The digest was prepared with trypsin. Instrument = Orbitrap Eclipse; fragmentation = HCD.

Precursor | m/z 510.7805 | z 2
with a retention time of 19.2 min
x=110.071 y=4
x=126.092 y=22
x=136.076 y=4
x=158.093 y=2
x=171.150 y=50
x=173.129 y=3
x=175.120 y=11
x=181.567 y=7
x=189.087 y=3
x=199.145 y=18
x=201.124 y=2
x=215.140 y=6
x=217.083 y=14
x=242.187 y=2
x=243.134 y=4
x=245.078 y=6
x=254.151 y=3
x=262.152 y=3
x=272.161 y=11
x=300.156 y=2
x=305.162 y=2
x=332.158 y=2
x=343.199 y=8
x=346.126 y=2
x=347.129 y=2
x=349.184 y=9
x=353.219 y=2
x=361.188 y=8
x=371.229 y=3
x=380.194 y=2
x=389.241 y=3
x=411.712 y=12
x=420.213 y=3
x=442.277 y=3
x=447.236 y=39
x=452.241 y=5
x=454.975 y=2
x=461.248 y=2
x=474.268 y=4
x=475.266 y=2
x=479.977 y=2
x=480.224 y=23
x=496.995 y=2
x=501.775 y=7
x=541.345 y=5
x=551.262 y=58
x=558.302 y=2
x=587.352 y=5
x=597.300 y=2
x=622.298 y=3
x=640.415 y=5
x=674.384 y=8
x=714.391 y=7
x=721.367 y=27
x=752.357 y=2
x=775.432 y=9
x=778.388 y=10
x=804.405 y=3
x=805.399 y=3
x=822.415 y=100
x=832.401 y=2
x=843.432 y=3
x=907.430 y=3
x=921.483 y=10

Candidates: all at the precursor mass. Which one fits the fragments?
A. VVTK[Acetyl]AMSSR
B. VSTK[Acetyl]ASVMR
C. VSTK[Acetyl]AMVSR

The peptide is VVTK[Acetyl]AMSSR (A).

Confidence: very high, 99%
Annotated peaks:
  126.092 imm K(ac)-NH3
  158.093 y1-NH3
  171.150 a2
  173.129 internal VT-CO
  175.120 y1
  199.145 b2
  201.124 internal VT
  254.151 internal TK[Acetyl]-H2O
  262.152 y2
  272.161 internal TK[Acetyl]
  332.158 y3-NH3
  343.199 internal TK[Acetyl]A
  349.184 y3
  353.219 internal VTK[Acetyl]-H2O
  361.188 y6 2+
  371.229 internal VTK[Acetyl]
  411.712 y7 2+
  452.241 y8-H2O 2+
  461.248 y8 2+
  480.224 y4
  501.775 parent-H2O 2+
  551.262 y5
  721.367 y6
  804.405 y7-H2O
  822.415 y7
  921.483 y8